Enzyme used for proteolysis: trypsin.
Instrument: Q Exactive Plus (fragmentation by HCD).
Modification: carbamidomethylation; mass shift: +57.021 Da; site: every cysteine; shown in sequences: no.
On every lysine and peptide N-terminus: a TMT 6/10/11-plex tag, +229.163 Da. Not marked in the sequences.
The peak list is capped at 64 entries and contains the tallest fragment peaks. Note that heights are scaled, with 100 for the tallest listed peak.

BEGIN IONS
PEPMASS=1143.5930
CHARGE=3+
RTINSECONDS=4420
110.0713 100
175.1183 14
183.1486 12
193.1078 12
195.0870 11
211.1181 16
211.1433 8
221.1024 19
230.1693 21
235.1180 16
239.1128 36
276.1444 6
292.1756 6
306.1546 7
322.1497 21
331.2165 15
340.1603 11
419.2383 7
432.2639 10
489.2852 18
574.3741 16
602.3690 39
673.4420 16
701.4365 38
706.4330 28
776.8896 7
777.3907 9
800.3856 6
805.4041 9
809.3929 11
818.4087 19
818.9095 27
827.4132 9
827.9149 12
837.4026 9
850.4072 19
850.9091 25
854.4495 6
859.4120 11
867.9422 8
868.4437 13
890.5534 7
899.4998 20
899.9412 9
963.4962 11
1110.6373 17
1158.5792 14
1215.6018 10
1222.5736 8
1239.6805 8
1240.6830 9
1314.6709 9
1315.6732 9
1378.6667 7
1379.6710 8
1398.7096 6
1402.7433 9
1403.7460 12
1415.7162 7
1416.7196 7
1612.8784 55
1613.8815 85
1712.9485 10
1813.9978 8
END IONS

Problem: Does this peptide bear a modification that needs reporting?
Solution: The answer is yes: oxidation on M6.

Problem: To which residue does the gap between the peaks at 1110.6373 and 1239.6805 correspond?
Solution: The observed gap, 129.0432, agrees with the residue mass of glutamate (E), 129.0426.

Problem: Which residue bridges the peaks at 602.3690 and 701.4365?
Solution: The match is valine (V): gap 99.0675, residue mass 99.0684.

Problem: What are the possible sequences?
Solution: TTGIVM[Oxidation]DSGDGVTHTVPIYEGYALPHAILR (confidence 99%)

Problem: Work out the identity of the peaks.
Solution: 110.0713 = immonium H, 175.1183 = y_1, 183.1486 = internal PI-28, 211.1181 = internal TH-28, 211.1433 = internal PI, 221.1024 = internal TH-18, 230.1693 = cleaved tag, 235.1180 = internal PH, 239.1128 = internal TH, 306.1546 = internal PHA, 322.1497 = internal THT-18, 331.2165 = b_1, 340.1603 = internal THT, 419.2383 = internal ALPH, 432.2639 = b_2, 489.2852 = b_3, 574.3741 = a_4, 602.3690 = b_4, 673.4420 = a_5, 701.4365 = b_5, 706.4330 = y_6, 850.4072 = b_15-18^2, 850.9091 = b_15-18^2 13C, 859.4120 = b_15^2, 890.5534 = y_8, 899.4998 = b_7-64, 899.9412 = b_16-18^2, 963.4962 = b_7, 1110.6373 = y_10, 1158.5792 = b_10-64, 1215.6018 = b_11-64, 1222.5736 = b_10, 1239.6805 = y_11, 1240.6830 = y_11 13C, 1314.6709 = b_12-64, 1315.6732 = b_12-64 13C, 1378.6667 = b_12, 1379.6710 = b_12 13C, 1402.7433 = y_12, 1403.7460 = y_12 13C, 1415.7162 = b_13-64, 1416.7196 = b_13-64 13C, 1612.8784 = y_14, 1613.8815 = y_14 13C

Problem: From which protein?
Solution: Actin, cytoplasmic 2 (Actg1, P63260), residues 148 to 177 (shared; other genes: 2).